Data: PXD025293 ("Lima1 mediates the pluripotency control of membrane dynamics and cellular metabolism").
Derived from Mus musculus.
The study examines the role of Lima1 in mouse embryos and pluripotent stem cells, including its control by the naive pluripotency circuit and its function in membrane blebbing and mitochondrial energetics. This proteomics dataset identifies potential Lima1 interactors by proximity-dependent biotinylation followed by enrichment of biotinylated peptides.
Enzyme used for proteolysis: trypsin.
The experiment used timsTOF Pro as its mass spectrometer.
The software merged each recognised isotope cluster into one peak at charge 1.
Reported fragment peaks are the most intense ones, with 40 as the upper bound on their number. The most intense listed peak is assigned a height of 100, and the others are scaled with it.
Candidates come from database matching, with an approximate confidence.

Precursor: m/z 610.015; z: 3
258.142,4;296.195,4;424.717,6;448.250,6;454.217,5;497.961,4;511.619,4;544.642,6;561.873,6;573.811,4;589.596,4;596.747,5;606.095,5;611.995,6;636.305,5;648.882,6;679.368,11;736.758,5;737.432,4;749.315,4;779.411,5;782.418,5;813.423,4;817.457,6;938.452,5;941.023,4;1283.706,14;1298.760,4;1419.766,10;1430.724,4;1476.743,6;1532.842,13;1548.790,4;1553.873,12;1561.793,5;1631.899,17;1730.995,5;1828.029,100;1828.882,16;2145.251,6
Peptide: PVVLHHLHIHLQEQK
P(correct): 0.99
PTMs: none
Calculated mass: 1827.0268 Da
Backbone bonds with an ion: 8 of 14
Source protein: Dedicator of cytokinesis protein 4 (Dock4, P59764)
Residues: 832-846
Taxon: Mus musculus
Cleavage: one end was not made by the enzyme
Order not fixed by the main ion series: H5-H8, H10-L11, Q12-E13, Q14-K15
Identified fragments: 782.418: y6; 448.250: y7++; 1419.766: y11; 1532.842: y12; 511.619: y12+++; 1631.899: y13; 544.642: y13+++; 1730.995: y14; 296.195: b3; 648.882: b11++; 1553.873: b13; 258.142: y2-NH3; 1828.029: prec